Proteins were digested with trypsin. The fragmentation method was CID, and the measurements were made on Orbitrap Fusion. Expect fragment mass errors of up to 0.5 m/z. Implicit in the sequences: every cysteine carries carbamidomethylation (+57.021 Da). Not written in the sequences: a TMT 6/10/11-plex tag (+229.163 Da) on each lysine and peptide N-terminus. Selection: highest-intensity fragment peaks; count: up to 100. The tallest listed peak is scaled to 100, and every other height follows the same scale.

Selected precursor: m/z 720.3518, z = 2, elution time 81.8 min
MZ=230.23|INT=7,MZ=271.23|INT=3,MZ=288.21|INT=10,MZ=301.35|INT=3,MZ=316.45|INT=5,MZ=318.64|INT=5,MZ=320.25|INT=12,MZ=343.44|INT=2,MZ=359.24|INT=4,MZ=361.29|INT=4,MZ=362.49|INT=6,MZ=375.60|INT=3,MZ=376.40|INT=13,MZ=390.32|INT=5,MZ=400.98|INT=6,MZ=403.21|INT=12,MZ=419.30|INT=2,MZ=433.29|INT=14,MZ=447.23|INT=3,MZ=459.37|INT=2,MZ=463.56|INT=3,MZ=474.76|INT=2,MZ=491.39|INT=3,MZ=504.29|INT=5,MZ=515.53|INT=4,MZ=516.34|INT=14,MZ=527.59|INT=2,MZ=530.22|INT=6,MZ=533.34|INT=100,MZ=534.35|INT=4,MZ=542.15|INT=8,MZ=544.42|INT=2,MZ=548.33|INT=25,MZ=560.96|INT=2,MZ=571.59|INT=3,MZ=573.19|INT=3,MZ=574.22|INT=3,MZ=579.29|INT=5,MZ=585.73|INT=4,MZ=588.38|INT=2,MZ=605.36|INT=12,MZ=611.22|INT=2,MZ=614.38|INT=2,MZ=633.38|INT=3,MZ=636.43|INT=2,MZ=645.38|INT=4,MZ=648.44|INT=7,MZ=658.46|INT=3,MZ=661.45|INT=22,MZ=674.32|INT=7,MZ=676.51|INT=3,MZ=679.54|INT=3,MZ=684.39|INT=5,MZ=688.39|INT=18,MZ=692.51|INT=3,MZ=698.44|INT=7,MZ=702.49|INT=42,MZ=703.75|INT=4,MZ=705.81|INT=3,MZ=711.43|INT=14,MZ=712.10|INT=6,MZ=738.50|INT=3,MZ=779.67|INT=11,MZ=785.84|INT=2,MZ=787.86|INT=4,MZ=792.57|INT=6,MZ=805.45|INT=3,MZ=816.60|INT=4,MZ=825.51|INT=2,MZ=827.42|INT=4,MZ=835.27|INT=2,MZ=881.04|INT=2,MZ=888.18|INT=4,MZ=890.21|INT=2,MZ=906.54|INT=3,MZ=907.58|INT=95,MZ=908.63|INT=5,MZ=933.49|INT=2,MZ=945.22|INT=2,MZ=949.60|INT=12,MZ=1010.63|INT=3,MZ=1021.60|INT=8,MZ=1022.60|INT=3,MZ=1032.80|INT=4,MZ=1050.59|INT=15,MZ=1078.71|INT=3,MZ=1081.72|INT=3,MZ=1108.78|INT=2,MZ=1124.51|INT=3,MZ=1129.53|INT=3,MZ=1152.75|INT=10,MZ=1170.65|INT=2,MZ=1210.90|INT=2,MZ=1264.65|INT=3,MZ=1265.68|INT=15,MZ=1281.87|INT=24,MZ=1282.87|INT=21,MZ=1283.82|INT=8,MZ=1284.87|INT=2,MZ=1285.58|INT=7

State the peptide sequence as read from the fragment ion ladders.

The precursor m/z of 720.3518 at charge 2+ translates to a neutral mass of 1438.689 Da.

Take water plus a proton (19.018) as the start and read the y series from the C-terminus:
y2 288.21: +269.19 = a gap that fits L/I + R (order open)
y3 419.30: +131.09 = M
y4 533.34: +114.04 = N
y5 648.44: +115.10 = D
y? 949.60: +301.16 = a gap that fits D + W (order open)
y? 1050.59: +100.99 = T
From the last y ion to the whole peptide (MH+): 389.11 = C(+57.02) with the terminal +229.16

b-ion series, N-terminus onward, starting at 1.007 (a proton):
b1 390.32: +389.31 = C(+57.02) with the terminal +229.16
b2 491.39: +101.07 = T
b3 548.33: +56.94 = G
b4 661.45: +113.12 = L/I
b5 792.57: +131.12 = M
b6 907.58: +115.01 = D
b7 1021.60: +114.02 = N
b8 1152.75: +131.15 = M
b9 1265.68: +112.93 = L/I
Delta mass, final b ion to full peptide (MH+ minus water): 156.01 = R

Matched peptide: CTGLMDNMLR. Calculated mass: 1438.693 Da. Note that the steps do not separate L from I.

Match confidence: 99%
Marked peaks: 533.34 (y4) | 907.58 (b6) | 548.33 (b3) | 661.45 (b4) | 1050.59 (y9) | 1265.68 (b9) | 711.43 (precursor-H2O²⁺) | 516.34 (y4-NH3) | 949.60 (y8) | 288.21 (y2) | 1152.75 (b8) | 1021.60 (b7) | 648.44 (y5) | 792.57 (b5) | 390.32 (b1) | 908.63 (b6 isotope) | 534.35 (y4 isotope) | 491.39 (b2) | 1022.60 (b7 isotope) | 271.23 (y2-NH3) | 419.30 (y3)